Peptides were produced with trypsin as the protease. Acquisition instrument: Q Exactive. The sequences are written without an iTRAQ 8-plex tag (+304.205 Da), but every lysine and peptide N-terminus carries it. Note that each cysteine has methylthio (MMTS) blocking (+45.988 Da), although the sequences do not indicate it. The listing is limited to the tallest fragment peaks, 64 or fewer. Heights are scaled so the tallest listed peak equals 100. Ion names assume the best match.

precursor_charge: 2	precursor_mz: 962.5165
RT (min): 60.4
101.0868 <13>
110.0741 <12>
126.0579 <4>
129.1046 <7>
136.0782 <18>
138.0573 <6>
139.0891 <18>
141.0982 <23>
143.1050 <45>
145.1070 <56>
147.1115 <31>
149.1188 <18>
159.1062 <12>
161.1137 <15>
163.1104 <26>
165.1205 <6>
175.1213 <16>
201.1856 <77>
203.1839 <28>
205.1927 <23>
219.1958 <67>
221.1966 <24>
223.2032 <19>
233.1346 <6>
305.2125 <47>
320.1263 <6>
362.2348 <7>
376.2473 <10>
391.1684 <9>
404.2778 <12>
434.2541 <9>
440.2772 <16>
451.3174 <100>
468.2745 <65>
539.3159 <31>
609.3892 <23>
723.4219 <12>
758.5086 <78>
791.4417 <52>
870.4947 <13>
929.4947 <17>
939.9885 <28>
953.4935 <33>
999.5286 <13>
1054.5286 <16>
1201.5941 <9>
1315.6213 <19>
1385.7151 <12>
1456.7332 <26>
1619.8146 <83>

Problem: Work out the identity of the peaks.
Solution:
y1: 451.3174
b1: 468.2745
whole tag: 305.2125
precursor-18(2+): 953.4935
b2: 539.3159
y11: 1456.7332
y3: 609.3892
b9: 1315.6213
Y immonium: 136.0782
b7: 1054.5286
a1: 440.2772
y6: 999.5286
y5: 870.4947
y4: 723.4219
y10: 1385.7151
b8: 1201.5941

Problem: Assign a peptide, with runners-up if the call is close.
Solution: YAGTEVEFNGTK (0.99)

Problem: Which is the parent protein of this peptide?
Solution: 20 kDa chaperonin, chloroplastic (Lalb_Chr11g0074101, A0A6A4PSP7, Lupinus albus), residues 130 to 141; number of other genes with the same peptide: 4.

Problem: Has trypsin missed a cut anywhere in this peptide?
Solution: Missed sites: 0.

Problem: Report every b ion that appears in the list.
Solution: b1, b2, b7, b8 and b9.

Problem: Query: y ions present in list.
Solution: y1, y3, y4, y5, y6, y10 and y11.